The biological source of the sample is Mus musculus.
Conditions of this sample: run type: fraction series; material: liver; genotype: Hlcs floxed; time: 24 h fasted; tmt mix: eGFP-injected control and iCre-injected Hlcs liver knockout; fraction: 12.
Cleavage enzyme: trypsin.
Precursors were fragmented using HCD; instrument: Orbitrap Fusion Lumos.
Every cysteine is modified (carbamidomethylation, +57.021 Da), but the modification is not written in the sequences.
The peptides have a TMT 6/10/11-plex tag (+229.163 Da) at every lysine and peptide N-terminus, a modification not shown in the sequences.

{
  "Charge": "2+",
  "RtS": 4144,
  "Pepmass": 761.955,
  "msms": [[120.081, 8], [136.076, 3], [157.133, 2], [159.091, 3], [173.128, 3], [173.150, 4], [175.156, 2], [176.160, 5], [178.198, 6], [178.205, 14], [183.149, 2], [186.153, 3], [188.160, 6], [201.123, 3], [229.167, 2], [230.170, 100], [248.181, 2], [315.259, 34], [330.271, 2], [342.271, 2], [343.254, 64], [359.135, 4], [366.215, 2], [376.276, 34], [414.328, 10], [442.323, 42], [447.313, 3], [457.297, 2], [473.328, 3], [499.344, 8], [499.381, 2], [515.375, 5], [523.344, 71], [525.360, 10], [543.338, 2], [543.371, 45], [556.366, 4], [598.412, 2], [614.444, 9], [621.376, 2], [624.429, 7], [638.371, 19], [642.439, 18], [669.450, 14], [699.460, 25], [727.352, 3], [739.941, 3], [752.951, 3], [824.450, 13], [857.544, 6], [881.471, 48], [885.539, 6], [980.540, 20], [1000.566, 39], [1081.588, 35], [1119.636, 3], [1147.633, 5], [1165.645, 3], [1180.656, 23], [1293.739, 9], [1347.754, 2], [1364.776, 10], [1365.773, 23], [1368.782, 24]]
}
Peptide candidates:
  LVTVGWDFK (0.99)
Mods: only the fixed ones
Bonds covered: 8 of 8
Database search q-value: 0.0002
Species: Mus musculus
Neutral mass: 1521.895 Da
Order not shown by the fragments: none
Peak assignments: 376.276 = y1, 523.344 = y2, 638.371 = y3, 824.450 = y4, 881.471 = y5, 980.540 = y6, 1081.588 = y7, 1180.656 = y8, 343.254 = b1, 442.323 = b2, 543.371 = b3, 642.439 = b4, 699.460 = b5, 885.539 = b6, 1000.566 = b7, 1147.633 = b8, 525.360 = b3-H2O, 624.429 = b4-H2O, 315.259 = a1, 414.328 = a2, 515.375 = a3, 614.444 = a4, 857.544 = a6, 1119.636 = a8, 752.951 = parent-H2O++, 173.128 = internal VT-CO, 201.123 = internal VT, 359.135 = internal GWD, 120.081 = imm F, 159.091 = imm W, 230.170 = intact tag